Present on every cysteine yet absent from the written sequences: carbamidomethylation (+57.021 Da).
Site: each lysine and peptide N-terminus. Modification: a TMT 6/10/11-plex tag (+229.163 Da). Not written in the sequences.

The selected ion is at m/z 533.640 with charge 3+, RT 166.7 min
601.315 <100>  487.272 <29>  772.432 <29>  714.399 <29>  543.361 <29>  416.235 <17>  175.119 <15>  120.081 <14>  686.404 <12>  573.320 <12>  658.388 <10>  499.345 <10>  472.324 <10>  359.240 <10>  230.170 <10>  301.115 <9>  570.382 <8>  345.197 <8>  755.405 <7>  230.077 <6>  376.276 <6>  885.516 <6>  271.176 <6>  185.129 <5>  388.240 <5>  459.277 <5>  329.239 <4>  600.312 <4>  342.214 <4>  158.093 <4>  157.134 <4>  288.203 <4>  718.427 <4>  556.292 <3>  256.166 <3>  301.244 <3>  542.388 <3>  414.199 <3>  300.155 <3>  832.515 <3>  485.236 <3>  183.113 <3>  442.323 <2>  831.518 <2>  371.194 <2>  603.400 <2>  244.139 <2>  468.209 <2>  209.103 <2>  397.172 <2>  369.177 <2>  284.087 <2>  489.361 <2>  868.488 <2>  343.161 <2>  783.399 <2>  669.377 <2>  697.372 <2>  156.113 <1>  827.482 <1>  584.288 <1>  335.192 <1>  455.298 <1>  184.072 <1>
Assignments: 175.119 [y1], 288.203 [y2], 359.240 [y3], 472.324 [y4], 543.361 [y5], 658.388 [y6], 772.432 [y7], 885.516 [y8], 345.197 [b1], 416.235 [b2], 487.272 [b3], 601.315 [b4], 714.399 [b5], 827.482 [b6], 158.093 [y1-17], 271.176 [y2-17], 342.214 [y3-17], 455.298 [y4-17], 755.405 [y7-17], 868.488 [y8-17], 584.288 [b4-17], 697.372 [b5-17], 388.240 [a2], 459.277 [a3], 573.320 [a4], 686.404 [a5], 157.134 [int(AL-28)], 185.129 [int(AL)], 230.077 [int(ND)], 256.166 [int(ALA)], 300.155 [int(DAL)], 301.115 [int(NDA)], 343.161 [int(LND)], 371.194 [int(DALA)], 414.199 [int(LNDA)], 230.170 [tag ion]
Peptide: DAANLLNDALAIR, near certain
Mods: only the fixed ones; Matched intensity: 81%; Backbone bonds with an ion: 12 of 12; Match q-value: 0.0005; Protein: Kinesin light chain 1 (KLC1, Q07866); Position in protein: 273-285; Species: Homo sapiens; Measured neutral mass: 1597.898 Da; Residues whose order the peaks leave open: none

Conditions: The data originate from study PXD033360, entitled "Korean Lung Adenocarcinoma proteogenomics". organism=Homo sapiens. Recorded for this sample: material: lung tissue; clinical group: never-smoker lung adenocarcinoma without EGFR or ALK alteration; extract: tryptic peptides, high-pH reversed-phase fraction, global proteome; fraction: 2. Protein digestion was performed with trypsin. Which instrument and fragmentation? Q Exactive and HCD.